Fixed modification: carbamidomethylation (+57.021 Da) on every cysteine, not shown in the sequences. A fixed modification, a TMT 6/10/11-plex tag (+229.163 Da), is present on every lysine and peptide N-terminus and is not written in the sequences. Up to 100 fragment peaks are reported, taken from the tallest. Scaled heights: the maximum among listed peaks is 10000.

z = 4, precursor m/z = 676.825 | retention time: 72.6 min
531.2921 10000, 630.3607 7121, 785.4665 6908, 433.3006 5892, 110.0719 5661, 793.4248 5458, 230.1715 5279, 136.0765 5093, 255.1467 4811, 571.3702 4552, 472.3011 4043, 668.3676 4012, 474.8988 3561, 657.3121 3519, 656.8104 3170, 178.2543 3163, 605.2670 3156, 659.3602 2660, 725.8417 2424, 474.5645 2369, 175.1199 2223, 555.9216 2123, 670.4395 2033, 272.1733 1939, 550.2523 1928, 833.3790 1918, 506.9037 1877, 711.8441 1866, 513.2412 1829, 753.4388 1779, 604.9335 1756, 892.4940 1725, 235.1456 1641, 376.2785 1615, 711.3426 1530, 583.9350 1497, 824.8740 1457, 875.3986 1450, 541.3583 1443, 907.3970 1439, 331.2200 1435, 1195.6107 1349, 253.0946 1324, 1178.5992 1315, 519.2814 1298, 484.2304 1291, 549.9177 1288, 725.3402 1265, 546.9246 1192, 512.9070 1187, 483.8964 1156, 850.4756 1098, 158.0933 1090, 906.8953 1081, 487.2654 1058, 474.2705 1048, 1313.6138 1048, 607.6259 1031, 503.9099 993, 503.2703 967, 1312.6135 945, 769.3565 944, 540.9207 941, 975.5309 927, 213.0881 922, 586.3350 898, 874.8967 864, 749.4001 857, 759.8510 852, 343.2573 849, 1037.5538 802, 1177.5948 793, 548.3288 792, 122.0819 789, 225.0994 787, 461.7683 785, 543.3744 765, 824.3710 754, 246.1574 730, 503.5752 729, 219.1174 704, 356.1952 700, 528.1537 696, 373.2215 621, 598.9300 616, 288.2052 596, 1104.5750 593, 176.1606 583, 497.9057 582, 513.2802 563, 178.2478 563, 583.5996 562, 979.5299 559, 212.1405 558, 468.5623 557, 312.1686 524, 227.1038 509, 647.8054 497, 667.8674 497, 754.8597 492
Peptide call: IEVVDHDCDHSEM[Oxidation]VYVGTTPR
Match confidence: 0.99
Modifications: oxidation on M13
Calculated monoisotopic mass: 2703.2472 Da
Bonds covered: 19 of 20
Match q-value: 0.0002
Protein's organism: Desulfitobacterium hafniense
Precursor neutral mass: 2703.271 Da
Stretches of unproven order: C8-D9
Assigned peaks: {"531.2921": "y(5)", "630.3607": "y(6)", "785.4665": "b(5)", "110.0719": "immonium H", "793.4248": "y(7)", "230.1715": "intact tag", "136.0765": "immonium Y", "255.1467": "y(2)-NH3", "571.3702": "b(3)", "472.3011": "b(2)", "657.3121": "b(9)(2+) M+1", "656.8104": "b(9)(2+)", "605.2670": "b(13)(3+) M+1", "175.1199": "y(1)", "555.9216": "b(12)(3+)", "670.4395": "b(4)", "272.1733": "y(2)", "833.3790": "b(12)(2+)", "513.2412": "b(11)(3+) M+1", "604.9335": "b(13)(3+)", "892.4940": "y(8)", "824.8740": "b(12)-H2O(2+) M+1", "907.3970": "b(13)(2+) M+1", "253.0946": "internal DH", "519.2814": "b(7)(2+)", "484.2304": "b(10)(3+) M+1", "725.3402": "b(10)(2+)", "512.9070": "b(11)(3+)", "483.8964": "b(10)(3+)", "158.0933": "y(1)-NH3", "906.8953": "b(13)(2+)", "474.2705": "y(4)", "1313.6138": "b(9) M+1", "1312.6135": "b(9)", "975.5309": "y(9)-CH4SO", "759.8510": "b(11)-H2O(2+)", "343.2573": "b(1)", "1037.5538": "b(7)", "225.0994": "internal HS", "461.7683": "b(6)(2+)", "543.3744": "a(3)", "824.3710": "b(12)-H2O(2+)", "356.1952": "y(3)-NH3", "528.1537": "internal DHDC", "373.2215": "y(3)", "1104.5750": "y(10)-CH4SO", "513.2802": "y(5)-H2O", "647.8054": "b(9)-H2O(2+)"}

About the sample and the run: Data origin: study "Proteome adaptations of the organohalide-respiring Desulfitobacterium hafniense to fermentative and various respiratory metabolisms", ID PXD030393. Organism of origin: Desulfitobacterium hafniense DCB-2. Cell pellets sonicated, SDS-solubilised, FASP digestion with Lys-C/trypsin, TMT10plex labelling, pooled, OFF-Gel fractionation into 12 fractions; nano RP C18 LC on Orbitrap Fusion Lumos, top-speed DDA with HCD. The sample: strain: DCB-2; material: cells; extract: OFF-Gel peptide fraction; fraction: 01. Cleaved with trypsin. These are HCD spectra acquired on Orbitrap Fusion Lumos.